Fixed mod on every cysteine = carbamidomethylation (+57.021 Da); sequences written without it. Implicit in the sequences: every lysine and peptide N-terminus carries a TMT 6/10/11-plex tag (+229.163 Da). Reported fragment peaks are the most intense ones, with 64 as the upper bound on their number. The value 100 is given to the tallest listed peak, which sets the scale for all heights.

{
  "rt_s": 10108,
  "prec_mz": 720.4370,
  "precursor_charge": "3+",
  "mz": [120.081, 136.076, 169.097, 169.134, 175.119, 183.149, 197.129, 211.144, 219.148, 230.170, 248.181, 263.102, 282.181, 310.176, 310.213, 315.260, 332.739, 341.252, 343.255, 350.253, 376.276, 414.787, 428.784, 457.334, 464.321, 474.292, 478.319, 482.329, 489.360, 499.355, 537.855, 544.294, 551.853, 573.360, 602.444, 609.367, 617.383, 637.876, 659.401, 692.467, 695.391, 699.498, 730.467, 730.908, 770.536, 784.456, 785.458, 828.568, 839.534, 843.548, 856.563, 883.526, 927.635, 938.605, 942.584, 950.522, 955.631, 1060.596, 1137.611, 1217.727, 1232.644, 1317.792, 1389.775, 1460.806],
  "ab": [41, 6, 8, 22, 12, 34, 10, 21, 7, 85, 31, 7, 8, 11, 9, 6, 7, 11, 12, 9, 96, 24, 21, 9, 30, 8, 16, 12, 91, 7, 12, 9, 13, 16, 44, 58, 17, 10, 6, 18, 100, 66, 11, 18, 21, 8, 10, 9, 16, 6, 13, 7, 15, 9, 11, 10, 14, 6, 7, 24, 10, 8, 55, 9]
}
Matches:
#1 IRPIFVFDGDAPLLK 99%
Modifications: only the fixed ones
Calculated mass: 2158.2920 Da
Share of listed intensity explained: 75%
Cleavages seen: 12 of 14
Stretches of unproven order: P3-F5
Annotation: 120.081 F immonium, 169.097 internal AP, 183.149 internal PI-CO, 211.144 internal PI, 230.170 intact tag, 263.102 internal FD, 282.181 internal APL, 315.260 a1, 343.255 b1, 350.253 y4++, 376.276 y1, 428.784 b5++, 478.319 b6++, 482.329 b2-NH3, 489.360 y2, 499.355 b2, 551.853 b7++, 602.444 y3, 609.367 b8++, 637.876 b9++, 692.467 b4-NH3, 695.391 b10++, 699.498 y4, 730.908 b11++, 770.536 y5, 828.568 a5, 839.534 b5-NH3, 856.563 b5, 927.635 a6, 938.605 b6-NH3, 942.584 y7, 955.631 b6, 1217.727 b8, 1389.775 b10, 1460.806 b11

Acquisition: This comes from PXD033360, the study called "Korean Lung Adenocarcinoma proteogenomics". Sample organism: Homo sapiens. Sample conditions: material: lung tissue; clinical group: never-smoker lung adenocarcinoma without EGFR or ALK alteration; extract: tryptic peptides, high-pH reversed-phase fraction, global proteome; fraction: 1. The protein sample was treated with trypsin for digestion. Peptides were fragmented with HCD and the spectra were recorded on Q Exactive.